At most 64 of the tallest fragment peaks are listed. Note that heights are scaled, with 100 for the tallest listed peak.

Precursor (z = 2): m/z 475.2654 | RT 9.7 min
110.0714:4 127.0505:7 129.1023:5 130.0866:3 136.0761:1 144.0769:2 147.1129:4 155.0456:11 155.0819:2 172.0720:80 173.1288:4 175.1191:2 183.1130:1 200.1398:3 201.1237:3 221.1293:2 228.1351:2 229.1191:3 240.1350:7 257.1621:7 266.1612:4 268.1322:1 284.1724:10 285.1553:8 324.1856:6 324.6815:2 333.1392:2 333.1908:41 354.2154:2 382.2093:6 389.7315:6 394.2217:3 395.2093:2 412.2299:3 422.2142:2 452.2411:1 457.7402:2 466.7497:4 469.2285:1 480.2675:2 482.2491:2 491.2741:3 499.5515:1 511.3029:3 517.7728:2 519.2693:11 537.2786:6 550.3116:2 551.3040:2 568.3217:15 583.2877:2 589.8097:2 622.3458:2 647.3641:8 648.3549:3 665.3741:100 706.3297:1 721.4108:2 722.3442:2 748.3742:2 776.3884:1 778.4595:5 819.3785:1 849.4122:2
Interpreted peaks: 147.1129 [y1 +K] | 284.1724 [y2 +H] | 412.2299 [y3 +Q] | 511.3029 [y4 +V] | 568.3217 [y5 +G] | 665.3741 [y6 +P] | 333.1908 [y6++] | 778.4595 [y7 +L] | 389.7315 [y7++] | 172.0720 [b2 +GN] | 285.1553 [b3 +L] | 382.2093 [b4 +P] | 129.1023 [y1-H2O] | 130.0866 [y1-NH3] | 266.1612 [y2-H2O] | 394.2217 [y3-H2O] | 324.6815 [y6-NH3++] | 155.0456 [b2-NH3] | 268.1322 [b3-NH3] | 144.0769 [a2] | 257.1621 [a3] | 354.2154 [a4] | 466.7497 [precursor-NH3++] | 155.0819 [int PG] | 200.1398 [int NL-CO] | 228.1351 [int NL] | 422.2142 [int GVQH] | 519.2693 [int PGVQH] | 110.0714 [imm(H)]
Peptide candidates:
1) GNLPGVQHK: 0.99
Precursor error: +2.2 ppm
Share of listed intensity explained: 79%
Bonds covered: 7 of 8
Protein match: Prolyl 4-hydroxylase subunit alpha-1 (P4ha1, Q60715)
Species: Mus musculus
Order not fixed by the main ion series: G1-N2

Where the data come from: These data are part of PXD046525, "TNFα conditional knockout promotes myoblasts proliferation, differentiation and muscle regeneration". Derived from Mus musculus. Sample details: material: primary myoblasts; genotype: floxed control (Tnf flox); time: 2 days differentiation; extract: nuclear protein fraction. Protease: trypsin. Spectra from Orbitrap Exploris 480, fragmentation method HCD.